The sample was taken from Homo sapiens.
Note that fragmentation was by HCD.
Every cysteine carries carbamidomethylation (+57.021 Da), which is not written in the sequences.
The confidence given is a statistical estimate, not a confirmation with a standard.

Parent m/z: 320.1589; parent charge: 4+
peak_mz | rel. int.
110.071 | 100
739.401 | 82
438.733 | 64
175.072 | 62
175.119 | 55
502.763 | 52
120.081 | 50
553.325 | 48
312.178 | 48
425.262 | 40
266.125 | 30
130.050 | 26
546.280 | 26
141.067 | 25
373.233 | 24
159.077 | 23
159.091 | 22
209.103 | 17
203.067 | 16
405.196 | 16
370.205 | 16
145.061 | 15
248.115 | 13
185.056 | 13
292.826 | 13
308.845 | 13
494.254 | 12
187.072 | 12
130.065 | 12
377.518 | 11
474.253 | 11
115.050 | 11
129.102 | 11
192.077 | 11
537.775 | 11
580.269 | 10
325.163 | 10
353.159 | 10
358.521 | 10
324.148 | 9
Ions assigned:
y1+ +R	175.119
y2+ +H	312.178
y3+ +L	425.262
y4+ +Q	553.325
y5+ +W	739.401
y5++	370.205
y6++ +H	438.733
y6+++	292.826
y7++ +A	474.253
y8++ +G	502.763
y9++ +S	546.280
b2+ +AD	187.072
y8-NH3++	494.254
a2+	159.077
SG internal	145.061
DS-CO internal	175.072
DS-H2O internal	185.056
DS internal	203.067
AH internal	209.103
GAH internal	266.125
HW internal	324.148
SGAH internal	353.159
imm. H	110.071
imm. W	159.091
First choice: ADSGAHWQLHR (almost certain, 99%)
Mods: none
Formula: C55H80N20O16
Theoretical neutral mass: 1276.6061 Da
Explained intensity: 75%
Backbone bonds with an ion: 9 of 10
Source protein: Steroid 17-alpha-hydroxylase/17,20 lyase (CYP17A1, P05093)
Order taken from the database: A1-D2